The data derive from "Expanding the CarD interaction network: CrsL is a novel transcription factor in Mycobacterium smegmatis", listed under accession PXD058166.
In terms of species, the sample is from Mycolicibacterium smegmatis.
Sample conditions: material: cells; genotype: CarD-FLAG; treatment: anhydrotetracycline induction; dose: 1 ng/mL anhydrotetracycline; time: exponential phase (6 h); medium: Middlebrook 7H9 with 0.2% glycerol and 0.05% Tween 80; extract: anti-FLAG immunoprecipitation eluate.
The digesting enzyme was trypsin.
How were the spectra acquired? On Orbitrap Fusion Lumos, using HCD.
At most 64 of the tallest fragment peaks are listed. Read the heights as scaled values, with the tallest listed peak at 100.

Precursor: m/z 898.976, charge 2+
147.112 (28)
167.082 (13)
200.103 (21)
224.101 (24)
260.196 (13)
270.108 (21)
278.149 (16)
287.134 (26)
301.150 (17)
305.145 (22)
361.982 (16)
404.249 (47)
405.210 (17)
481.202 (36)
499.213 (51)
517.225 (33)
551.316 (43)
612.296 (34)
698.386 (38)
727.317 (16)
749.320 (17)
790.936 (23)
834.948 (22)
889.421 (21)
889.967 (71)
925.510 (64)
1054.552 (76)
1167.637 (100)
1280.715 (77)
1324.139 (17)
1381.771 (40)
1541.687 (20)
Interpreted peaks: 147.112 (y1 +K) | 404.249 (y3 +KE) | 551.316 (y4 +F) | 698.386 (y5 +F) | 925.510 (y7 +NL) | 1054.552 (y8 +E) | 1167.637 (y9 +L) | 1280.715 (y10 +L) | 1381.771 (y11 +T) | 790.936 (y13++ +AQ) | 517.225 (b5) | 270.108 (b3-H2O) | 499.213 (b5-H2O) | 612.296 (b6-H2O) | 889.967 (precursor-H2O++) | 200.103 (internal-AQ) | 287.134 (internal-SAQ) | 301.150 (internal-AQT) | 405.210 (internal-FKE)
Best hit: ESAQTLLENLFFKEK, probability 99%
Modified residues: none
Molecular formula: C82H129N19O26
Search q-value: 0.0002
Measured neutral mass: 1795.937 Da